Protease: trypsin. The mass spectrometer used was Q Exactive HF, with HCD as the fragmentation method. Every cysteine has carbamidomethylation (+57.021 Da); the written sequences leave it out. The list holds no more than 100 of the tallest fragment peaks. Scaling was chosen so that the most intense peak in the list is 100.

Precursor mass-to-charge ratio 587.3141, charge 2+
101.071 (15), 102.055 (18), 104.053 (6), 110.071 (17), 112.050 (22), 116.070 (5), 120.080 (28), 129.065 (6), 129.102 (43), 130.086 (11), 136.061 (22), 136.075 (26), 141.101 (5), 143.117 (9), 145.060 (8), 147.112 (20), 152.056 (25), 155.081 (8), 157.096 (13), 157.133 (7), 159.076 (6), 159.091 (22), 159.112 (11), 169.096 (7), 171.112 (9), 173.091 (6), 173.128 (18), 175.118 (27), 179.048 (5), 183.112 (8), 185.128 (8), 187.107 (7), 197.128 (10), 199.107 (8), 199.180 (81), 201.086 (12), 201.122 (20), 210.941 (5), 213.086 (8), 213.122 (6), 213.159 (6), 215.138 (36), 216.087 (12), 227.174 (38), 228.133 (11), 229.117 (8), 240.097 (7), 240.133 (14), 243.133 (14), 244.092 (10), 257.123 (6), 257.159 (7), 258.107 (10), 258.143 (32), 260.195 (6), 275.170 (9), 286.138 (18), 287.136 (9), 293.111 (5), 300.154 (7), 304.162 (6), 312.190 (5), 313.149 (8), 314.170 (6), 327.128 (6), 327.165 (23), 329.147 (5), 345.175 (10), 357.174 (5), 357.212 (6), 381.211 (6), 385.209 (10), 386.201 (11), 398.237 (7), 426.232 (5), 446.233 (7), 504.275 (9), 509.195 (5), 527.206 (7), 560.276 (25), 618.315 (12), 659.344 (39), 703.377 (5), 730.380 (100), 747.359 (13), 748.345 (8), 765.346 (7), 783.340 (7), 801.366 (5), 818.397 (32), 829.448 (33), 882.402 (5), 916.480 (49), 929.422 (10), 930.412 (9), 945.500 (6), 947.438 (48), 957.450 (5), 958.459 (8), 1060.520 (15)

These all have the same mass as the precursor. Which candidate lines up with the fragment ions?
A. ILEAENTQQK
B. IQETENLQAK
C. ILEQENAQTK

A

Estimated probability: 0.90
Assignments: 147.112 [y1], 275.170 [y2], 504.275 [y4], 618.315 [y5], 747.359 [y6], 818.397 [y7], 947.438 [y8], 1060.520 [y9], 227.174 [b2], 129.102 [y1-H2O], 130.086 [y1-NH3], 257.159 [y2-H2O], 258.143 [y2-NH3], 386.201 [y3-NH3], 801.366 [y7-NH3], 929.422 [y8-H2O], 930.412 [y8-NH3], 199.180 [a2], 314.170 [internal-LEA], 101.071 [immonium Q], 102.055 [immonium E]